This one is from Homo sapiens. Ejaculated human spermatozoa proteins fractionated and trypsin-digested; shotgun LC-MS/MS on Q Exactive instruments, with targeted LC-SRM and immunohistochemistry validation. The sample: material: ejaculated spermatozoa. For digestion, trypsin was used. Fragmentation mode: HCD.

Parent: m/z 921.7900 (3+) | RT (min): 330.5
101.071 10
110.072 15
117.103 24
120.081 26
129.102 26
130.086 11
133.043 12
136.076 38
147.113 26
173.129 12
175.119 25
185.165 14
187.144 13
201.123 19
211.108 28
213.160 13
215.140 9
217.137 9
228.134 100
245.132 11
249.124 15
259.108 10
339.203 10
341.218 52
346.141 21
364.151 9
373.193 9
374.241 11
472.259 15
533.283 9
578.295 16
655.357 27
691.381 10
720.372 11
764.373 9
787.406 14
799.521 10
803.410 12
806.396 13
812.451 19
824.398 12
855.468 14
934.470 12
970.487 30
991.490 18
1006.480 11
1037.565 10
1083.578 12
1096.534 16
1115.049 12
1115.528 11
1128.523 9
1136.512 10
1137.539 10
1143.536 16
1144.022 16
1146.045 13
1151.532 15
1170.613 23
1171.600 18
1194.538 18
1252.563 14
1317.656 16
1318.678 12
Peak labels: 147.11 (y1), 374.24 (y4), 655.36 (y7), 855.47 (y9), 970.49 (y10), 1083.58 (y11), 1170.61 (y12), 824.40 (y16²⁺), 228.13 (b2), 341.22 (b3), 472.26 (b4), 787.41 (b7), 129.10 (y1-H2O), 130.09 (y1-NH3), 533.28 (y11-H2O²⁺), 1137.54 (y22-H2O²⁺), 211.11 (b2-NH3), 173.13 (internal VT-CO), 201.12 (internal VT), 217.14 (internal LM-CO), 245.13 (internal LM), 373.19 (internal QLM), 101.07 (immonium Q), 110.07 (immonium H), 120.08 (immonium F)
Candidate: VQLMVTDSELSN(+0.98)QFSIDTVGSHGAVK (possible, 50%); alternatively VQLMVTDSELSNQ(+0.98)FSIDTVGSHGAVK (unlikely, 30%); alternatively VQLMVTDSELSNQFSIDTVGSHGAVK picked at isotope +1 (unlikely, 20%)
Protein: Intermembrane lipid transfer protein VPS13A (VPS13A, Q96RL7) | Position in protein: 2259-2284 | Protein's organism: Homo sapiens | Neutral mass: 2762.348 Da